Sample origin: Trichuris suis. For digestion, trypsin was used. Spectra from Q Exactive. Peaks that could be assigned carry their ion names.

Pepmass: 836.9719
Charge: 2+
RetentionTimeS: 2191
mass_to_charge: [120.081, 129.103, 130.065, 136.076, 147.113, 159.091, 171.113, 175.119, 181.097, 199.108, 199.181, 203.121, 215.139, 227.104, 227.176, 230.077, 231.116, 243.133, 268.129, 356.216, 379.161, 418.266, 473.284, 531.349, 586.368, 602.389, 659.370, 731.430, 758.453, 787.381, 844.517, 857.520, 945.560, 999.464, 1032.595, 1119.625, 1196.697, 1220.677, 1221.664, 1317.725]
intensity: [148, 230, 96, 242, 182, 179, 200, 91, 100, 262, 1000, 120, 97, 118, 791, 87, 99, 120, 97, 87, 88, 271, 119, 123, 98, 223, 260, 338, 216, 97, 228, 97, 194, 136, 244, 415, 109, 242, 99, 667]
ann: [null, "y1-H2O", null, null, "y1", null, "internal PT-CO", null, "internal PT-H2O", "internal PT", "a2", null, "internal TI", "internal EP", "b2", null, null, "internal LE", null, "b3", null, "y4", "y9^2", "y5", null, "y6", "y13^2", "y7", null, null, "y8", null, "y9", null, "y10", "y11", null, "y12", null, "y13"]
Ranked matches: {"LLEPTSSTIEAISALK": "99%"}
Modifications: none
Formula: C74H129N17O26
Theoretical neutral mass: 1671.9295 Da
Cleavages seen: 12 of 15
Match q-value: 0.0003
From protein: Adenylyl cyclase-associated protein (M513_03906, A0A085MDG9)
Protein positions: 113-128
Observed mass: 1671.929 Da
Order not fixed by the main ion series: S13-L15
Likely also present: NDANPATHAFVSSPELVTAIGLAGR (3+), giving 175.12 y1, 230.08 b2, 586.37 y6, 758.45 y8, 857.52 y9, 1196.70 y12